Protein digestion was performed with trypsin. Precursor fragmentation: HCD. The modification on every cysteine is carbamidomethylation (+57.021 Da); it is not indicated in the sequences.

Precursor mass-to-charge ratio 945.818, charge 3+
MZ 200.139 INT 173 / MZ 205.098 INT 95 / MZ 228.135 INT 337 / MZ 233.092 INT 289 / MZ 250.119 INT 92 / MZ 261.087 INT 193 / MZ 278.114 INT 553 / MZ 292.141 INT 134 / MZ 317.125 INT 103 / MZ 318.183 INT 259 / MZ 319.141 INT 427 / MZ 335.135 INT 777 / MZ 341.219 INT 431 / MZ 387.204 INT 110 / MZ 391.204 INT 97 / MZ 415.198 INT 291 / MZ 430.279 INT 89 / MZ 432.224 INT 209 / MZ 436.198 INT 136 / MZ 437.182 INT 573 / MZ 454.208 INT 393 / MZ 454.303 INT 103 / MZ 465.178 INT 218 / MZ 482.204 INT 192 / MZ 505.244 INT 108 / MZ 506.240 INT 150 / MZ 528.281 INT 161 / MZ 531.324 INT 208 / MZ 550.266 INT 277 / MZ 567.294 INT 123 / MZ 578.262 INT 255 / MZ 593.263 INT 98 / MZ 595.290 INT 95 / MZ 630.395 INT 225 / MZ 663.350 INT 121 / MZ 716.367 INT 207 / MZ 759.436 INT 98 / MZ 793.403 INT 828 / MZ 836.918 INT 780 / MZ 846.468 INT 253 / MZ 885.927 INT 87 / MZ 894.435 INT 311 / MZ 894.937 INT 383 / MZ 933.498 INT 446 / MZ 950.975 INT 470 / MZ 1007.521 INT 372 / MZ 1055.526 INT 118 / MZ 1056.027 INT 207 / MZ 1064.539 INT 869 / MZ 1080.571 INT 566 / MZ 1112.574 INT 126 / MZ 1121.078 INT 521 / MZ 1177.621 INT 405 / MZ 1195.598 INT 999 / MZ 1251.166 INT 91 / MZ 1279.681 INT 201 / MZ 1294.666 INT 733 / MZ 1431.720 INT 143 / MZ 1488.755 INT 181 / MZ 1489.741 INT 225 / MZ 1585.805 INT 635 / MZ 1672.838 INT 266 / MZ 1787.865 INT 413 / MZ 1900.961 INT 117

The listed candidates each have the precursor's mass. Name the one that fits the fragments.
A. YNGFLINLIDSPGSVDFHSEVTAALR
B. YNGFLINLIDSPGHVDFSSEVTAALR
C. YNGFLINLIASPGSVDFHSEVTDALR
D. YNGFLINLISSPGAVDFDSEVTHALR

YNGFLINLIDSPGHVDFSSEVTAALR, choice B.

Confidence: firm, 99%
What each peak is:
ion	m/z
int IN-CO	200.139
int GF	205.098
int IN	228.135
a2	250.119
b2-NH3	261.087
b2	278.114
int PGH	292.141
b3-H2O	317.125
int GFL	318.183
int NGF	319.141
b3	335.135
int LIN	341.219
y4	430.279
int NGFL	432.224
a4	454.208
int LINL	454.303
b4-NH3	465.178
b4	482.204
int PGHVD	506.240
y5	531.324
a5	567.294
b5-NH3	578.262
b5	595.290
y6	630.395
y13++	716.367
y7	759.436
y15++	793.403
y16++	836.918
y8	846.468
y17-NH3++	885.927
y17++	894.435
y17++ isotope	894.937
y9	933.498
y18++	950.975
y19++	1007.521
y20-H2O++	1055.526
y20-NH3++	1056.027
y20++	1064.539
y10	1080.571
y21-NH3++	1112.574
y21++	1121.078
y22++	1177.621
y11	1195.598
y23++	1251.166
y24++	1279.681
y12	1294.666
y13	1431.720
y14	1488.755
y15	1585.805
y16	1672.838
y17	1787.865
y18	1900.961